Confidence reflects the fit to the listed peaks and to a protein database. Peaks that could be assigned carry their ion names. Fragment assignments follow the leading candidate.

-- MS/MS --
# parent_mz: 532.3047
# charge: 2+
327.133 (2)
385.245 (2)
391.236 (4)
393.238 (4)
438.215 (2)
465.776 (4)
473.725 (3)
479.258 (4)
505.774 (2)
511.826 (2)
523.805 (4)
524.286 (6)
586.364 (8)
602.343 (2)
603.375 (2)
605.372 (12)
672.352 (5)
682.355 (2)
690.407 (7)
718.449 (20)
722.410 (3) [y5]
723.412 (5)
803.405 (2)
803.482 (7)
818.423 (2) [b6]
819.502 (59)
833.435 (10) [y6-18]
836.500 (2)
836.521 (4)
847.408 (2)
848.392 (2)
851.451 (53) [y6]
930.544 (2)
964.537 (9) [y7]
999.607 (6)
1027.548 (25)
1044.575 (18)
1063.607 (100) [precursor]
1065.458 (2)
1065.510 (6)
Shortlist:
* VIEDFK[+86.0368]VK (prob. 75%)
* VIEDFKVK[+86.0368] (prob. 15%)
The site of the modification is ambiguous.
Taxon: Mus musculus
Measured neutral mass: 1062.595 Da

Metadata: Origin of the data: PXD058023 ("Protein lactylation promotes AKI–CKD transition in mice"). Species: Mus musculus. Recorded for this sample: material: kidney. The peptides result from digestion with trypsin. The measurements were made on timsTOF Pro. These are deconvoluted peaks, so an ion of higher charge, the precursor included, can appear at its 1+ m/z.